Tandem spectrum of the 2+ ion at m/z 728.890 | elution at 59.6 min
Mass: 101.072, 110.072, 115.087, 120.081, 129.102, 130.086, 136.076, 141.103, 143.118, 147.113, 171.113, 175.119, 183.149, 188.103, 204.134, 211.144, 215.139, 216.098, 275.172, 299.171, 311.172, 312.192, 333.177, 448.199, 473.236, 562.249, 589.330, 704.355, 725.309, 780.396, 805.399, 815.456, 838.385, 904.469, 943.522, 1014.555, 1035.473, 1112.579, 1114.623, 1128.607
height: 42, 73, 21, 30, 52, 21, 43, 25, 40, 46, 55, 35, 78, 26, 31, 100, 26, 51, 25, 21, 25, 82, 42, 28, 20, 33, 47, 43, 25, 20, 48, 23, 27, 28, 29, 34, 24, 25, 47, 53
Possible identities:
  NTLNAQNLEALGAK	0.99
Mods: none
Share of listed intensity explained: 29%
Cleavages seen: 7 of 13
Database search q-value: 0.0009
Order taken from the database: N1-T2, N7-L11, G12-A13
Peak identities: 101.072 = imm Q | 129.102 = y1-H2O | 130.086 = y1-NH3 | 147.113 = y1 | 188.103 = a2 | 216.098 = b2 | 275.172 = y3 | 299.171 = int. LNA | 311.172 = b3-H2O | 815.456 = y8 | 943.522 = y9 | 1014.555 = y10 | 1128.607 = y11

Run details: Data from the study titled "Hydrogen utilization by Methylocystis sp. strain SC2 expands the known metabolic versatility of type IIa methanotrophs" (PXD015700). This one is from Methylocystis hydrogenophila. Sample details: strain: SC2; material: cells. The digestion used trypsin. Tandem mass spectra were obtained on Q Exactive.